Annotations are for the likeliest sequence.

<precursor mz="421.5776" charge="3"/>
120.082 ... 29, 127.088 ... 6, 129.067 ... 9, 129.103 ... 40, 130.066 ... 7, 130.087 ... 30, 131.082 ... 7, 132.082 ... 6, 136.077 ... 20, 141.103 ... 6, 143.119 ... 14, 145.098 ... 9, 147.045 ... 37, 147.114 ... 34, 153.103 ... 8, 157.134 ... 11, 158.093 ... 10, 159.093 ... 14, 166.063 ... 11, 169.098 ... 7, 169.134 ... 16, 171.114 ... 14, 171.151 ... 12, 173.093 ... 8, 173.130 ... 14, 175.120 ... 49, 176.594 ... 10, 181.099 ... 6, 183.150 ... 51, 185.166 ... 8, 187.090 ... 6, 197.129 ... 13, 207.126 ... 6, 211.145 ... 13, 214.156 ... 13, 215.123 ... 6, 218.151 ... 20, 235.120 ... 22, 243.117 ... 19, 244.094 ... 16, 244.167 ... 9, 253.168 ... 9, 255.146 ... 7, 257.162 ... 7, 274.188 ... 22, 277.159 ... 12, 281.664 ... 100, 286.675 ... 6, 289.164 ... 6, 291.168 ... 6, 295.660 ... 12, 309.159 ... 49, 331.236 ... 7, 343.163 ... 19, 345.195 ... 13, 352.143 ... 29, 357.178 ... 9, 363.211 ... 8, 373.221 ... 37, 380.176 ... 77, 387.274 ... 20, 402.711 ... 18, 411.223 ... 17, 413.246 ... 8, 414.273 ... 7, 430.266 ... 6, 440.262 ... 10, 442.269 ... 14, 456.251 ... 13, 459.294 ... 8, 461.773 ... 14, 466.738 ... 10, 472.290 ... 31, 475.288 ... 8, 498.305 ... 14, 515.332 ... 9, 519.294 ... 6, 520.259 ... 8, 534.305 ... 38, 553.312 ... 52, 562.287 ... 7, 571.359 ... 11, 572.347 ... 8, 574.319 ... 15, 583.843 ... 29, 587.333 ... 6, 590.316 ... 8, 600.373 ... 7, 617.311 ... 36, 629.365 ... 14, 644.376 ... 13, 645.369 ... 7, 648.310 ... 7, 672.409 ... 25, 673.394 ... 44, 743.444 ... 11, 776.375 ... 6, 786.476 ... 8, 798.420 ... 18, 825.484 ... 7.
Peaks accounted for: 147.114 y1 | 291.168 y3 | 475.288 y5 | 572.347 y6 | 286.675 y6 2+ | 629.365 y7 | 825.484 y9 | 413.246 y9 2+ | 461.773 y10 2+ | 173.093 b2 | 129.103 y1-H2O | 130.087 y1-NH3 | 587.333 y13-H2O 2+ | 145.098 a2
Putative peptide: ATPAPPVGPALGSK, probability 90%
Molecular formula: C57H95N15O17
Matched intensity: 12%
Backbone bonds with an ion: 8 of 13
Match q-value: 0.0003
Precursor neutral mass: 1261.711 Da
Order not fixed by the main ion series: A1-T2, P3-A4, P6-V7, A10-L11, G12-S13

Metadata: The sample was obtained from Arabidopsis thaliana. Recorded for this sample: strain: Col-0; genotype: wild type; material: seedlings (cotyledons); treatment: none (no lincomycin); time: 6 days after sowing; extract: soluble protein fraction. The digesting enzyme was trypsin. The experiment used Q Exactive as its mass spectrometer.